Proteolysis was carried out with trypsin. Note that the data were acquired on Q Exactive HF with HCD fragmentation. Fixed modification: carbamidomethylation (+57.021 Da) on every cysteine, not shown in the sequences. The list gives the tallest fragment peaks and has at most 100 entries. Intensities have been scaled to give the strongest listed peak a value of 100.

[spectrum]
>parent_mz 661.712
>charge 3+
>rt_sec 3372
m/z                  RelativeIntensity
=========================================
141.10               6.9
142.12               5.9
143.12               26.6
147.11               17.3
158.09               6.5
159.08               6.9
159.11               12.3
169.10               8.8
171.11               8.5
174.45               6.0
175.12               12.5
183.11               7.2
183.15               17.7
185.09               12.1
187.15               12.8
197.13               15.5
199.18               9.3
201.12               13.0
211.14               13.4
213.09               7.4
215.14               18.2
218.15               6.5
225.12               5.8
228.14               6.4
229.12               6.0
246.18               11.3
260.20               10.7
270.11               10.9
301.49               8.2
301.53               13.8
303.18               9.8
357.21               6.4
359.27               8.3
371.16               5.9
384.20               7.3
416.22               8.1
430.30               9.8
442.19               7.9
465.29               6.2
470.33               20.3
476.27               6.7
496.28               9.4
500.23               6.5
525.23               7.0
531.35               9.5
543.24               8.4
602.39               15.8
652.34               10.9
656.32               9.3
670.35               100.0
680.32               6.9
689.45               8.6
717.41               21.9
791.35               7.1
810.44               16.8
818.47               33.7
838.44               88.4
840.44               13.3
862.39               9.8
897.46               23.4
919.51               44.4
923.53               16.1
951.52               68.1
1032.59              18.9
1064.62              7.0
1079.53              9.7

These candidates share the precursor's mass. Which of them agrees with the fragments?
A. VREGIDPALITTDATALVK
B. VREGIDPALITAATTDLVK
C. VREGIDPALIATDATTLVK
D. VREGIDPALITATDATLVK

Candidate A.

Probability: 99%
Fragment matches: 670.35: b_6; 838.44: b_8; 951.52: b_9; 919.51: y_9; 818.47: y_8; 143.12: int. GI-CO; 717.41: y_7; 1032.59: y_10; 215.14: int. IT; 147.11: y_1; 602.39: y_6; 197.13: int. IT-H2O; 201.12: int. ID-CO; 187.15: int. IT-CO; 185.09: int. DP-CO; 246.18: y_2; 652.34: b_6-H2O; 430.30: y_4; 531.35: y_5; 169.10: int. PA; 171.11: int. GI; 359.27: y_3; 213.09: int. DP; 384.20: b_7++; 1064.62: b_10; 141.10: int. PA-CO; 476.27: b_9++; 357.21: int. ATAL; 229.12: int. ID